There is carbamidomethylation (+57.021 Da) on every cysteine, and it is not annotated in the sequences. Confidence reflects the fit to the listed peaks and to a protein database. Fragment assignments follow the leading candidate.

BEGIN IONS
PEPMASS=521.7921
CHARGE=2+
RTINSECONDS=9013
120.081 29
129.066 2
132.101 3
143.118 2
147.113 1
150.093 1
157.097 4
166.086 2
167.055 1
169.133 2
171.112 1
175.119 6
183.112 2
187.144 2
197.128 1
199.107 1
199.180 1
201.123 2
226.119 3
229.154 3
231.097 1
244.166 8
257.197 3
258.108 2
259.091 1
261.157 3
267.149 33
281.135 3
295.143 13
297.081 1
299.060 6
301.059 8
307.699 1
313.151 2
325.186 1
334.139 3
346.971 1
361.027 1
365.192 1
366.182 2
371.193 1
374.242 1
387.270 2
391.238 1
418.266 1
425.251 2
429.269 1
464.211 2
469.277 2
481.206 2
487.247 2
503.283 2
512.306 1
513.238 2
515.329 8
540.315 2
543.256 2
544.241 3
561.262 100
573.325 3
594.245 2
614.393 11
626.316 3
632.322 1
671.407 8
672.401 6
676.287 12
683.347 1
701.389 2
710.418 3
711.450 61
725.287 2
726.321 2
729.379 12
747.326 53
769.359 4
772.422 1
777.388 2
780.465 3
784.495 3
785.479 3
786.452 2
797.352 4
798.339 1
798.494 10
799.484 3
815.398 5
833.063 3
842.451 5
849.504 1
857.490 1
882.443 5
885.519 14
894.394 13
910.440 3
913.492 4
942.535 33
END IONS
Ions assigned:
| m/z | ion |
|---|---|
| 129.07 | b2 |
| 147.11 | y1 |
| 244.17 | y2 |
| 258.11 | b3 |
| 371.19 | b4 |
| 573.33 | y5 |
| 672.40 | y6 |
| 785.48 | y7 |
Best hit: GAELVLTDPK
ID confidence: possible

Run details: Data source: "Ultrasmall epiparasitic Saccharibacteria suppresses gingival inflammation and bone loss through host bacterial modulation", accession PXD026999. The sample material stems from Schaalia odontolytica. Sample details: material: cell wall; medium: brain heart infusion (BHI) broth; time: 24 h growth; extract: mutanolysin-released cell wall proteins. Protease for the digest: trypsin. Acquisition instrument: Orbitrap Fusion.